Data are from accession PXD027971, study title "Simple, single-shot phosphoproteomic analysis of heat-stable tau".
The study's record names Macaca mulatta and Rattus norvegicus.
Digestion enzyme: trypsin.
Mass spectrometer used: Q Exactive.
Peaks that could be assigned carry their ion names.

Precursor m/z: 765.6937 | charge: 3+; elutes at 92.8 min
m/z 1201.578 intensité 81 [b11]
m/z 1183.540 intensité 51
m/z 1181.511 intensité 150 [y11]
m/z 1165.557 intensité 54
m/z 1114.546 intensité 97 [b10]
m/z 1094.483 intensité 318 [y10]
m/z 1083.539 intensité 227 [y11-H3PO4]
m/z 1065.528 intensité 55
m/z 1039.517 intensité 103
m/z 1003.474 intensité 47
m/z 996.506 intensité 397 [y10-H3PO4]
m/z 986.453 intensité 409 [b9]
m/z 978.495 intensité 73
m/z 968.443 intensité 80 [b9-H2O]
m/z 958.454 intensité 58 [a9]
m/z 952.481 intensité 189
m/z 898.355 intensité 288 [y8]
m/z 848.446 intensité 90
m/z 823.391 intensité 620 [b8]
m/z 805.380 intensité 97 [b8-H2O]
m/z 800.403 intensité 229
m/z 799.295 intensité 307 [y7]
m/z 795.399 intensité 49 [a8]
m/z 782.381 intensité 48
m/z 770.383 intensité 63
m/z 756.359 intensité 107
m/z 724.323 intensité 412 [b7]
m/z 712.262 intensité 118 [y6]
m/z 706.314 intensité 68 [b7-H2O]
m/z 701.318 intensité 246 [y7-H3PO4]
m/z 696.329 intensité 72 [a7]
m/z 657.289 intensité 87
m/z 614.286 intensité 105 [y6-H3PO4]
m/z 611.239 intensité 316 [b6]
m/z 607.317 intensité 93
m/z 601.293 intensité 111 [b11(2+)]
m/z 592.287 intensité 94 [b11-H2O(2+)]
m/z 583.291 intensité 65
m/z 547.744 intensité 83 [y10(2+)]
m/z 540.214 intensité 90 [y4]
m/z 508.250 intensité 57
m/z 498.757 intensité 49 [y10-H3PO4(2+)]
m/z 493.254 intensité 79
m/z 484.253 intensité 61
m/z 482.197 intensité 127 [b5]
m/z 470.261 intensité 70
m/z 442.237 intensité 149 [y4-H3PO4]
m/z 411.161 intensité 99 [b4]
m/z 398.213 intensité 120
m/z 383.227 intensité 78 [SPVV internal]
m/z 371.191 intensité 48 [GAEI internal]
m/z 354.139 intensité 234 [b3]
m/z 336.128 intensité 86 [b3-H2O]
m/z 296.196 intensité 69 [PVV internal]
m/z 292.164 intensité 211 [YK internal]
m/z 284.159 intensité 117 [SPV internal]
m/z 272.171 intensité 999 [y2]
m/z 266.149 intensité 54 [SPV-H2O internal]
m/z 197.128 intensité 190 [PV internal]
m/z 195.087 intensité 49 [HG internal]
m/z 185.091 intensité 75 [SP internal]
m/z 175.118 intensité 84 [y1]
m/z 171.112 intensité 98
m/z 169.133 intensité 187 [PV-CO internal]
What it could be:
1) TDHGAEIVYKSPVVSGDTS(ph)PR (95%)
Modified residues: phosphorylation on S19 | Calculated mass: 2294.0580 Da | Precursor error: +0.6 ppm | Share of listed intensity explained: 81% | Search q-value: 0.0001 | Precursor neutral mass: 2294.059 Da | Order not fixed by the main ion series: T1-H3, P12-V13, G16-D17, T18-S19